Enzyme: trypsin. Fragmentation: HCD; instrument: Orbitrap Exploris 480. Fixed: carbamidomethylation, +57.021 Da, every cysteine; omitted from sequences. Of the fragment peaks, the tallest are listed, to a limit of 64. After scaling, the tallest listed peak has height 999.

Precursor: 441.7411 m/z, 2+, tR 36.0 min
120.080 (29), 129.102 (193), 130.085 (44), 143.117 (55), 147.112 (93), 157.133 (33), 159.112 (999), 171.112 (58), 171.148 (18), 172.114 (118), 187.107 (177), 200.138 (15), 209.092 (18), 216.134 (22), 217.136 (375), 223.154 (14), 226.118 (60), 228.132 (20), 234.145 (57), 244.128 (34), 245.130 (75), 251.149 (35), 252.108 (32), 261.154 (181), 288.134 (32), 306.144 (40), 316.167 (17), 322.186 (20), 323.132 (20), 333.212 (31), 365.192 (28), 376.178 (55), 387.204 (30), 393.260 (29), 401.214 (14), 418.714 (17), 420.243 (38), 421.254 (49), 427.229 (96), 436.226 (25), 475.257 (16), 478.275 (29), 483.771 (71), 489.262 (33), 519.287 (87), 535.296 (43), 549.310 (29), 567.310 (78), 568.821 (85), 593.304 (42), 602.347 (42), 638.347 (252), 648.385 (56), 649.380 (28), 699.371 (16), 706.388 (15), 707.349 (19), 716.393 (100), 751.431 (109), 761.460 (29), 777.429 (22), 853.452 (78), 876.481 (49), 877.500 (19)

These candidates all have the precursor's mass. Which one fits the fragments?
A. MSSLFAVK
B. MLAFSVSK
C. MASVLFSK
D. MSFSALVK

Choice B (MLAFSVSK). Ion types: b and y; matched: 2 for A, 9 for B, 3 for C and 2 for D.

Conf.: near certain, 99%
Labelled peaks: 217.136 (a2), 638.347 (y6), 129.102 (y1-H2O), 751.431 (y7), 147.112 (y1), 567.310 (y5), 245.130 (b2), 234.145 (y2), 130.085 (y1-NH3), 306.144 (internal AFS), 420.243 (y4), 288.134 (internal AFS-H2O), 333.212 (y3), 120.080 (Imm-F), 216.134 (y2-H2O), 316.167 (b3)